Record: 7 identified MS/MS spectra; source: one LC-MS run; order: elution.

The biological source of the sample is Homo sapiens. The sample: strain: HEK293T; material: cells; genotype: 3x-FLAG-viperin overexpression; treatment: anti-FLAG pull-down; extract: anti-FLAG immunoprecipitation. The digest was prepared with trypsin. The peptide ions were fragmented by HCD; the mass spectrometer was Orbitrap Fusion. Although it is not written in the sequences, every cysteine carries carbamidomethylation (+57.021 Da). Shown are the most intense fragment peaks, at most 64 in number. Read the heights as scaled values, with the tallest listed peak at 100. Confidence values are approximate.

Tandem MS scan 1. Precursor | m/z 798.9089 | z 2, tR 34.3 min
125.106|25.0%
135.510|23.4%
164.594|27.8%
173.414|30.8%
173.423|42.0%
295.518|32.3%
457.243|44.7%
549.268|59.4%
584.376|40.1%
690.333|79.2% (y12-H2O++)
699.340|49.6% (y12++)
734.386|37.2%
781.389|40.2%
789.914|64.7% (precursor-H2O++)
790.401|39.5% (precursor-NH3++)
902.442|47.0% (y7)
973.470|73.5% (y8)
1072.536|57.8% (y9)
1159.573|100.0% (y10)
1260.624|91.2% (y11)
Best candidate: KAHTSVANNEIQER, probability 0.90
Elemental formula: C65H109N23O24 | Calculated mass: 1595.8016 Da | Observed mass: 1595.803 Da | Stretches of unproven order: K1-A2, N8-R14

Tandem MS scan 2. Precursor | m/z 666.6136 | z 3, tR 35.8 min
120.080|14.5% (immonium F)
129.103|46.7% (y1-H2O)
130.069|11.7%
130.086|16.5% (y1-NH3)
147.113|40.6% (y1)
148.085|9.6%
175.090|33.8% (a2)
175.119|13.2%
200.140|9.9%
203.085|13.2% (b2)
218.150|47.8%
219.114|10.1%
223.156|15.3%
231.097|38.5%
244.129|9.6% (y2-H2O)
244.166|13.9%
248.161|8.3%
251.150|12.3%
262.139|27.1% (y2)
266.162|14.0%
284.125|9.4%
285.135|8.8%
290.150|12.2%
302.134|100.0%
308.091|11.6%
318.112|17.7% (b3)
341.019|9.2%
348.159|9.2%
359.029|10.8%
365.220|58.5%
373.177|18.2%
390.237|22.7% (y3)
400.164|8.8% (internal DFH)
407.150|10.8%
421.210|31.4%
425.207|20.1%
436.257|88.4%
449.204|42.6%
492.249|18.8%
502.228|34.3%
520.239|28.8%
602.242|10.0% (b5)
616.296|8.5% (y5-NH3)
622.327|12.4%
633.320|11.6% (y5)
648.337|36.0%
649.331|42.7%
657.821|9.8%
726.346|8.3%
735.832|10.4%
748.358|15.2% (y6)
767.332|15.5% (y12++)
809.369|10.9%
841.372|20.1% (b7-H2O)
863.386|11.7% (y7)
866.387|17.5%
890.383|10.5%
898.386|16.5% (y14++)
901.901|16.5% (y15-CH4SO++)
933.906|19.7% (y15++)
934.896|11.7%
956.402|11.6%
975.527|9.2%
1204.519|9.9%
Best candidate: MADFHKEEM(+15.99)DDQDKDK, probability 0.99
Elemental formula: C81H124N22O33S2 | Calculated mass: 1996.8143 Da | Observed mass: 1996.819 Da | Stretches of unproven order: K6-M9, Q12-D13

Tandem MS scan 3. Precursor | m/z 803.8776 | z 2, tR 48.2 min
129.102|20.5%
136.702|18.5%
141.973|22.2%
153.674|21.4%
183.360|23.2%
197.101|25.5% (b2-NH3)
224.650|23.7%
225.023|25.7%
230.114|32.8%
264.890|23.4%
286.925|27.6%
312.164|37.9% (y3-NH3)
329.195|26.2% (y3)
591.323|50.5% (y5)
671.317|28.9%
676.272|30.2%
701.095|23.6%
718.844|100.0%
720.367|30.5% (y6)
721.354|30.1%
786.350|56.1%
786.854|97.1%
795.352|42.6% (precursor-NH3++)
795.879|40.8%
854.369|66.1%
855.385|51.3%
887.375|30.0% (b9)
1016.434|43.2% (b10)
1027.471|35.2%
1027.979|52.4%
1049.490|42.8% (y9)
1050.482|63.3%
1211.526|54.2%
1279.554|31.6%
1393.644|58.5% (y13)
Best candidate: GRGTGEAEEEYVGPR, probability 0.90
Elemental formula: C66H103N21O26 | Calculated mass: 1605.7383 Da | Observed mass: 1605.741 Da | Stretches of unproven order: G1-R2, G3-E6, A7-E9, Y11-V12, G13-R15

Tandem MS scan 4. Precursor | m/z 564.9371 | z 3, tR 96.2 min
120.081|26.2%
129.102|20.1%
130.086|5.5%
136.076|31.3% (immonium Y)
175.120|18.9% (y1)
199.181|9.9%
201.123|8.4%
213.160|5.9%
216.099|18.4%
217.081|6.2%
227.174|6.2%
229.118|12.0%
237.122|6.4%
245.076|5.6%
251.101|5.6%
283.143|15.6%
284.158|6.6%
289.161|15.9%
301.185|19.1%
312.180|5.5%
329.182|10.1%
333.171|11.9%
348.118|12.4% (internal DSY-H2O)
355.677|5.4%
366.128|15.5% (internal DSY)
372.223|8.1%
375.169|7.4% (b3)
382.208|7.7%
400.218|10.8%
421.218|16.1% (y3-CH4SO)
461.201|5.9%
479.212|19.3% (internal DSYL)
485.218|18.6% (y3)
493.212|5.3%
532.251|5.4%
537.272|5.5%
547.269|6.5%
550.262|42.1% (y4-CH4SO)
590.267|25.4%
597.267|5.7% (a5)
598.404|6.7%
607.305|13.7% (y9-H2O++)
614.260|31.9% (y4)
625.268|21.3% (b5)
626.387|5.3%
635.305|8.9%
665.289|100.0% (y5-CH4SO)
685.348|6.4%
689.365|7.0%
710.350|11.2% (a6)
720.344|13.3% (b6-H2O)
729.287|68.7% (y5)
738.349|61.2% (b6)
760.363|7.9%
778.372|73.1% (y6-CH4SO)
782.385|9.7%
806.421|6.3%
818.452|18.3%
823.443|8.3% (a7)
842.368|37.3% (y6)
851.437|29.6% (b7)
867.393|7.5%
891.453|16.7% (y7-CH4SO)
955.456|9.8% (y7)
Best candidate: MKDSYLILDEYM(+15.99)R, probability 0.99
Elemental formula: C74H117N17O24S2 | Calculated mass: 1691.7899 Da | Observed mass: 1691.789 Da | Stretches of unproven order: M1-D3, S4-Y5, Y11-M12

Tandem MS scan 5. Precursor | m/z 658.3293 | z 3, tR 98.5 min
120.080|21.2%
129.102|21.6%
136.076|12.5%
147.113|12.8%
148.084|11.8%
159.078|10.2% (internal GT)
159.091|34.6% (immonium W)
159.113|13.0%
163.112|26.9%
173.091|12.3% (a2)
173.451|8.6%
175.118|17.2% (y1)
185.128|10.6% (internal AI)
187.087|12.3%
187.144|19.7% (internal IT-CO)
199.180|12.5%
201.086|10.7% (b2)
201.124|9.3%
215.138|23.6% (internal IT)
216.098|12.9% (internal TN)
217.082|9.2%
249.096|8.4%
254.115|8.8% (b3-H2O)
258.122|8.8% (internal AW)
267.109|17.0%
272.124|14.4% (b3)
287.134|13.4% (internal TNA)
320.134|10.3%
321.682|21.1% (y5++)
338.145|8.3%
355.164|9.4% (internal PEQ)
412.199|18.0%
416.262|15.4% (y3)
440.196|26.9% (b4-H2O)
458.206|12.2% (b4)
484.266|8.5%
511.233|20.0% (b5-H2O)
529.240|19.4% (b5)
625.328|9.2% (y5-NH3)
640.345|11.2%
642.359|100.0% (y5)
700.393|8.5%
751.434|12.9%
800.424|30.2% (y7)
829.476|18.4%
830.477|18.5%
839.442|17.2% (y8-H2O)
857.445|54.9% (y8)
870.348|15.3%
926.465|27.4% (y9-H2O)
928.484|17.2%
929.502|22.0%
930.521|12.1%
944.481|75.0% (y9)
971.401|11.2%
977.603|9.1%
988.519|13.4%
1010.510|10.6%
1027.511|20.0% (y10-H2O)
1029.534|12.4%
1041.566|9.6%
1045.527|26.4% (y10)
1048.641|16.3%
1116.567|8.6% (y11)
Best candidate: EAAWAITNATSGGTPEQIR, probability 0.99
Elemental formula: C84H133N25O30 | Calculated mass: 1971.9650 Da | Observed mass: 1971.966 Da | Stretches of unproven order: E1-A2, I6-N8, G13-T14, P15-E16, Q17-I18

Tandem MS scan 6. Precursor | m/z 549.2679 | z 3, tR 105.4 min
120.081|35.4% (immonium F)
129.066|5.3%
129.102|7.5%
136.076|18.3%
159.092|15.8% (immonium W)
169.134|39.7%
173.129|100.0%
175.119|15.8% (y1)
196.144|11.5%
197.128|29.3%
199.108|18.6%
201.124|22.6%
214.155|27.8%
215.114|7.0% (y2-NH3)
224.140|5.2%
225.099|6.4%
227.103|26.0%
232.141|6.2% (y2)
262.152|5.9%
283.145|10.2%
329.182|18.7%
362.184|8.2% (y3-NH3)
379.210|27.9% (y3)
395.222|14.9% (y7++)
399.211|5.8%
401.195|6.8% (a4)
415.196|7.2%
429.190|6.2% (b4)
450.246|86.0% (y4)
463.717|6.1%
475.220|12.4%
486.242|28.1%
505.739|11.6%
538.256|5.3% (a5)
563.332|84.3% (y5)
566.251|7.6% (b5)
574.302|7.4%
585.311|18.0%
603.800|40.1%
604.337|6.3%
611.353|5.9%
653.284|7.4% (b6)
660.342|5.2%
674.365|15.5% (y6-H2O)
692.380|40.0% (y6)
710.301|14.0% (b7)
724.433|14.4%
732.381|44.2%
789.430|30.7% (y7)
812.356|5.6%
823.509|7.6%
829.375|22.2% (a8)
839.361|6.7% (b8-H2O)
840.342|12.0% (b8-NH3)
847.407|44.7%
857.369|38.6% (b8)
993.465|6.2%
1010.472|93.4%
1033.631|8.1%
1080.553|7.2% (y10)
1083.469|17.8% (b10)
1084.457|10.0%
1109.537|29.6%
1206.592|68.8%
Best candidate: GNWAHSGFPEIAFGR, probability 0.99
Elemental formula: C76H104N22O20 | Calculated mass: 1644.7797 Da | Observed mass: 1644.782 Da | Stretches of unproven order: G1-A4
Likely also present: TVQIPVYDFVSHSR, 3+, precursor 549.96. Ions: 201.12 [b2], 262.15 [y2], 329.18 [b3], 399.21 [y3], 486.24 [y4], 585.31 [y5], 732.38 [y6], 847.41 [y7], 1010.47 [y8], 1109.54 [y9], 1206.59 [y10]

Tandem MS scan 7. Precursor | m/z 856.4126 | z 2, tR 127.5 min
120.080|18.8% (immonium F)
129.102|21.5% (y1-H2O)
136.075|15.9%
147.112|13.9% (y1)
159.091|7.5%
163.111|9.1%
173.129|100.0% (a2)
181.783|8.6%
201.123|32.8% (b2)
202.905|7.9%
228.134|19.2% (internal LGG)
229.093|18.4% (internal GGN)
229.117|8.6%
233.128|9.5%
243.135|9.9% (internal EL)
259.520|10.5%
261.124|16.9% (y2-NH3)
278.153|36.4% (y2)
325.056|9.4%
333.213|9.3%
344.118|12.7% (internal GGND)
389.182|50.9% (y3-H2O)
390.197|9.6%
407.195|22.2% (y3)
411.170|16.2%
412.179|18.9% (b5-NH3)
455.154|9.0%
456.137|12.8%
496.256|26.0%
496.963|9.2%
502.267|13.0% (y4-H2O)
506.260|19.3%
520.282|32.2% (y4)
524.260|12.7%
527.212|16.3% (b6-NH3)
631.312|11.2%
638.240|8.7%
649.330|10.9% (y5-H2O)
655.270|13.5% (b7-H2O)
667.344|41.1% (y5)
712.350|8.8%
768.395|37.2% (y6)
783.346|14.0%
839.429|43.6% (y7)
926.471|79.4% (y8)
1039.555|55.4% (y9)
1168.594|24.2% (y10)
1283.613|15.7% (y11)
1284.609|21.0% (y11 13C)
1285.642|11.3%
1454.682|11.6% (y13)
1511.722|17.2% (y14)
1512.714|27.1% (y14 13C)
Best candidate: SLGGNDELSATFLEMK, probability 0.99
Elemental formula: C73H118N18O27S | Calculated mass: 1710.8135 Da | Observed mass: 1710.811 Da | Stretches of unproven order: S1-L2, G4-N5